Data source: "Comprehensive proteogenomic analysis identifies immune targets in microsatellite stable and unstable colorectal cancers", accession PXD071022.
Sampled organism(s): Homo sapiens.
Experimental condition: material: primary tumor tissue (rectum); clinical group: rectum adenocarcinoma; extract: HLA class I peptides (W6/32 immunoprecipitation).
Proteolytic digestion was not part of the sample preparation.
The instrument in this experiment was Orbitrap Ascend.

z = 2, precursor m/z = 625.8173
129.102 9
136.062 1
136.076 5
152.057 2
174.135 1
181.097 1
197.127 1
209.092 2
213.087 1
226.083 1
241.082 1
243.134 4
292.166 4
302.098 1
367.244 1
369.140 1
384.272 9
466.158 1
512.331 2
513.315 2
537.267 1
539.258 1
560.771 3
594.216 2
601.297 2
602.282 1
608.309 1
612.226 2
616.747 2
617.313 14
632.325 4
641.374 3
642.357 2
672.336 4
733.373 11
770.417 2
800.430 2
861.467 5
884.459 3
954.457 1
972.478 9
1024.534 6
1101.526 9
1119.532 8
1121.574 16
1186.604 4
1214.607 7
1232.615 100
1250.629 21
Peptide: EPYKTAKGDEL - almost certain, 99%
Molecular formula: C55H87N13O20
Precursor mass error: +0.8 ppm
Observed mass: 1249.620 Da
Order not shown by the fragments: A6-E10
Fragment matches:
129.102 9 unknown
136.062 1 unknown
136.076 5 imm. Y
152.057 2 unknown
174.135 1 unknown
181.097 1 unknown
197.127 1 unknown
209.092 2 b2-H2O
213.087 1 unknown
226.083 1 unknown
241.082 1 unknown
243.134 4 y2-H2O
292.166 4 unknown
302.098 1 int GDE
367.244 1 unknown
369.140 1 unknown
384.272 9 unknown
466.158 1 unknown
512.331 2 unknown
513.315 2 unknown
537.267 1 unknown
539.258 1 unknown
560.771 3 unknown
594.216 2 unknown
601.297 2 b5-H2O
602.282 1 b5-NH3
608.309 1 unknown
612.226 2 unknown
616.747 2 unknown
617.313 14 unknown
632.325 4 y6
641.374 3 unknown
642.357 2 unknown
672.336 4 b6-H2O
733.373 11 y7
770.417 2 unknown
800.430 2 b7-H2O
861.467 5 y8
884.459 3 unknown
954.457 1 unknown
972.478 9 b9-H2O
1024.534 6 y9
1101.526 9 b10-H2O
1119.532 8 b10
1121.574 16 y10
1186.604 4 unknown
1214.607 7 unknown
1232.615 100 unknown
1250.629 21 parent